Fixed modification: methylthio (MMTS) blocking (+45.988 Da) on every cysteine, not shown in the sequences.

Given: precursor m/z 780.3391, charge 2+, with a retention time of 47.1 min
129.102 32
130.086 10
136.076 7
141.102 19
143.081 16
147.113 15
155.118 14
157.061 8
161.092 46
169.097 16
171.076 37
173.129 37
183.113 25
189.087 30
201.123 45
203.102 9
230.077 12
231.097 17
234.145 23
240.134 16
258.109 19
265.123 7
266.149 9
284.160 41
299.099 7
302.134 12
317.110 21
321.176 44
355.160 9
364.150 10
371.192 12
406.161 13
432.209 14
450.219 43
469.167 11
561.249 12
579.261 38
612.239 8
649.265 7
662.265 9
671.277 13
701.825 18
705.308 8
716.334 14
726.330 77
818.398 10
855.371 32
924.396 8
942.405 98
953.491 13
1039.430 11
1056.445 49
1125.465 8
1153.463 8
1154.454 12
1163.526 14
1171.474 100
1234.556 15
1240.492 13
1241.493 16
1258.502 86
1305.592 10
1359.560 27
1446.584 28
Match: LSTSN[Deamidated]NSEFEESSK 98%
Modifications: deamidation on N5; Bonds covered: 13 of 13; Observed mass: 1558.664 Da
Interpreted peaks: 147.113 [y1+], 234.145 [y2+], 321.176 [y3+], 450.219 [y4+], 579.261 [y5+], 726.330 [y6+], 855.371 [y7+], 942.405 [y8+], 1056.445 [y9+], 1171.474 [y10+], 1258.502 [y11+], 1359.560 [y12+], 1446.584 [y13+], 201.123 [b2+], 705.308 [b7+], 129.102 [y1-H2O+], 130.086 [y1-NH3+], 432.209 [y4-H2O+], 561.249 [y5-H2O+], 924.396 [y8-H2O+], 1153.463 [y10-H2O+], 1154.454 [y10-NH3+], 1240.492 [y11-H2O+], 671.277 [y12-H2O++], 183.113 [b2-H2O+], 284.160 [b3-H2O+], 371.192 [b4-H2O+], 173.129 [a2+], 161.092 [int(ST-CO)], 171.076 [int(ST-H2O)], 189.087 [int(ST)], 230.077 [int(N[Deamidated]N)], 299.099 [int(SN[Deamidated]N-H2O)], 317.110 [int(SN[Deamidated]N)], 364.150 [int(SEF)], 406.161 [int(EFE)], 1241.493 [y11-H2O+ isotope]

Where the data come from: The sample derives from Marchantia polymorpha. Digestion was done with trypsin. Data were collected with HCD fragmentation on Orbitrap Exploris 480.